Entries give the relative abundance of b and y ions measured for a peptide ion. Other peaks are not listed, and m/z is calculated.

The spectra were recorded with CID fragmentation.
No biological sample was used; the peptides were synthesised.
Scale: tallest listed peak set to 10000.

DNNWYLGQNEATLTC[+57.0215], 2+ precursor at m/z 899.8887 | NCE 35
- 993.431/10000 y9+
- 1106.515/6357 y10+
- 808.351/5513 y7+
- 806.347/5454 b6+
- 991.427/4167 b8+
- 693.263/4094 b5+
- 863.368/3860 b7+
- 1519.681/2930 b13+
- 1269.578/2810 y11+
- 694.308/2003 y6+
- 1620.729/1914 b14+
- 936.409/1858 y8+
- 530.199/1826 b4+
- 1105.470/1803 b9+
- 280.096/1674 y2+
- 1406.597/1626 b12+
- 494.228/1434 y4+
- 393.180/1345 y3+
- 1305.549/1289 b11+
- 565.265/1232 y5+
- 1234.512/955 b10+
- 1455.657/443 y12+
- 344.120/382 b3+
- 1683.743/67 y14+
- 1569.700/50 y13+

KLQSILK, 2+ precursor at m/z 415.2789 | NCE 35
- 701.456/10000 y6+
- 588.372/4946 y5+
- 683.445/4302 b6+
- 147.113/1741 y1+
- 570.361/1740 b5+
- 460.313/1340 y4+
- 260.197/1052 y2+
- 242.186/703 b2+
- 370.245/272 b3+
- 373.281/140 y3+
- 351.231/139 y6++
- 294.689/109 y5++
- 457.277/77 b4+
- 285.684/56 b5++
- 229.142/37 b4++
- 342.226/15 b6++

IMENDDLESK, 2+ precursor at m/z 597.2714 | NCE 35
- 949.411/10000 y8+
- 820.368/2450 y7+
- 540.729/1962 y9++
- 245.132/1881 b2+
- 1080.451/1152 y9+
- 234.145/765 y2+
- 706.325/701 y6+
- 960.398/604 b8+
- 476.271/586 y4+
- 591.298/574 y5+
- 363.187/514 y3+
- 374.174/468 b3+
- 488.217/314 b4+
- 475.209/312 y8++
- 1047.430/309 b9+
- 718.271/235 b6+
- 831.355/183 b7+
- 296.153/101 y5++
- 603.244/56 b5+
- 410.688/23 y7++